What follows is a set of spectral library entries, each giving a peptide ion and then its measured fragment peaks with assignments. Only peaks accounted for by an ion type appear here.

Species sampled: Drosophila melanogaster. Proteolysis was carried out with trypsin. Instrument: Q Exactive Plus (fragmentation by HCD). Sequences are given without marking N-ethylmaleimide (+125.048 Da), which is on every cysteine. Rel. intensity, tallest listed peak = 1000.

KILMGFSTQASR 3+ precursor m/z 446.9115
759.422 <100> b7-H2O
690.401 <174> b6
662.404 <76> a6
649.327 <214> y6
562.295 <325> y5
543.332 <290> b5
461.247 <582> y4
444.220 <147> y4-NH3
333.188 <543> y3
281.651 <100> y5++
262.151 <184> y2
222.122 <136> y4-H2O++
175.119 <270> y1
120.081 <1000> immonium F
101.071 <136> immonium Q
Certainty: 99%